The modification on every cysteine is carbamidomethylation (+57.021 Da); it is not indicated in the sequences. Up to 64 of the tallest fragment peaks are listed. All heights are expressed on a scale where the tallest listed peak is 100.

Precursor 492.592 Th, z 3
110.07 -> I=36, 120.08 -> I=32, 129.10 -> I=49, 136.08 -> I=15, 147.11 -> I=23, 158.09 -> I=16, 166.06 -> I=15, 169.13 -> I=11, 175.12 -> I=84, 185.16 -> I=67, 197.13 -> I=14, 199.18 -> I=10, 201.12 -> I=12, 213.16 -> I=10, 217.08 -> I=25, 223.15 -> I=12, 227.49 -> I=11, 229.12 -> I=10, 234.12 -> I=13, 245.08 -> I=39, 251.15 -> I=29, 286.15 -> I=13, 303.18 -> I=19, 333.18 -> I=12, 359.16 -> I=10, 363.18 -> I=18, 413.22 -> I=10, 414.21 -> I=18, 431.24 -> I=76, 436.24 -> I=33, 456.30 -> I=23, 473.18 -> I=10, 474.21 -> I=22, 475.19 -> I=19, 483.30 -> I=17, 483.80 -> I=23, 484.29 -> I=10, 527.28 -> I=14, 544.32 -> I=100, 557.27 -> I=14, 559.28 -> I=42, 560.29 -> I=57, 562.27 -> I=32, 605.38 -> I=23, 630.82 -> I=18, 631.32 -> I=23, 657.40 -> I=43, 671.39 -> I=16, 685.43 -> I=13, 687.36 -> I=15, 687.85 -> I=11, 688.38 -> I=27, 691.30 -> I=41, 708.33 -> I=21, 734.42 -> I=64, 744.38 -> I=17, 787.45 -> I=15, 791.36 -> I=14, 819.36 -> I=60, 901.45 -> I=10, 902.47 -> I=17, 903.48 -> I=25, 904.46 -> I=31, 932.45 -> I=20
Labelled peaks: 175.12: y1, 303.18: y2, 431.24: y3, 544.32: y4, 657.40: y5, 562.27: b4, 691.30: b5, 819.36: b6, 932.45: b7, 158.09: y1-NH3, 286.15: y2-NH3, 414.21: y3-NH3, 120.08: immonium F
Interpretation: FREEEQLLQQR, 99%
PTMs: none | Chemical formula: C63H102N20O21 | Monoisotopic mass: 1474.7528 Da | Bonds covered: 7 of 10

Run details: The analysed material came from Bos taurus. Recorded for this sample: strain: Holstein; material: rumen epithelium. Protease for the digest: trypsin. Measured on Q Exactive HF (HCD).